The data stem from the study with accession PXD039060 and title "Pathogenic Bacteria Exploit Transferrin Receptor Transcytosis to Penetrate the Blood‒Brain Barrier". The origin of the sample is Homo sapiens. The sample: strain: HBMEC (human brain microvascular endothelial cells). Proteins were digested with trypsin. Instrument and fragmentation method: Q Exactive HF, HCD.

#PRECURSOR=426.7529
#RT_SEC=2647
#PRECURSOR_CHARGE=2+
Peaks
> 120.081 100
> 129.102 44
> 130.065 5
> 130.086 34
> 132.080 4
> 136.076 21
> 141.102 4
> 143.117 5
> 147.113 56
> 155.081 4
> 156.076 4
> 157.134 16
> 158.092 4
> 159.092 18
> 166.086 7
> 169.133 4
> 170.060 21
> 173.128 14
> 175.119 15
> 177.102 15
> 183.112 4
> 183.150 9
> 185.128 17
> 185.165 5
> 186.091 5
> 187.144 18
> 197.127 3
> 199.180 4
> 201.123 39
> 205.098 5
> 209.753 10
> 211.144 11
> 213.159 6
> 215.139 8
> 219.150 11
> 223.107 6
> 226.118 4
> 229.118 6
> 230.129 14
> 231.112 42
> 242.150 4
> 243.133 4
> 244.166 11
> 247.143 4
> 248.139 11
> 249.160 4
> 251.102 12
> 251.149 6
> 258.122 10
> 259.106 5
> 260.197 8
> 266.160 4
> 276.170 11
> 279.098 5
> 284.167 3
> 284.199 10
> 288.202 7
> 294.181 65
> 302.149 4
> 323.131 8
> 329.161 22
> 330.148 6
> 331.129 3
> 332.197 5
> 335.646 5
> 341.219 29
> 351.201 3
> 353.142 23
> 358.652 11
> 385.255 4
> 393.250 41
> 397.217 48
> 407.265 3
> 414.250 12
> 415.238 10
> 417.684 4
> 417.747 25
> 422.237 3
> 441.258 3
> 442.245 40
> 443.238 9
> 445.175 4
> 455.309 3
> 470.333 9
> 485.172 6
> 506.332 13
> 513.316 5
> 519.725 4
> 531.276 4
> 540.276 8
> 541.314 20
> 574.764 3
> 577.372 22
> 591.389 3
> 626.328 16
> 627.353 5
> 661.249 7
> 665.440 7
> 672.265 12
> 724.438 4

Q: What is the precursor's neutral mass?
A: The neutral mass is 851.491 Da, from (m/z − 1.00728) × 2.

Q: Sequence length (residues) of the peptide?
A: Residue count: 7.

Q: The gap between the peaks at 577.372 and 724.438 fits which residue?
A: Gap: 147.066 | Match: phenylalanine (F) | Residue mass: 147.068

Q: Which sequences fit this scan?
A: QFAIVFK, 0.99

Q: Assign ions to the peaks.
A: imm(F) (120.081) | y1-H2O (129.102) | y1-NH3 (130.086) | y1 (147.113) | a2 (248.139) | b2-H2O (258.122) | b2-NH3 (259.106) | y2-H2O (276.170) | internal AIV (284.199) | y2 (294.181) | b3-H2O (329.161) | b3-NH3 (330.148) | internal FAI (332.197) | y3 (393.250) | precursor-H2O^2 (417.747) | b4-H2O (442.245) | y4 (506.332) | b5-H2O (541.314) | y5 (577.372) | y6 (724.438)

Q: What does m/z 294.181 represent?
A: Identity of m/z 294.181: y2 - the last 2 residues (FK), charge 1+.

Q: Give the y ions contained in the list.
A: y1, y2, y3, y4, y5 and y6.

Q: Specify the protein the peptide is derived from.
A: Nuclear factor NF-kappa-B p105 subunit (NFKB1, P19838), residues 308 to 314.

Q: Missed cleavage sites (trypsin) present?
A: None present.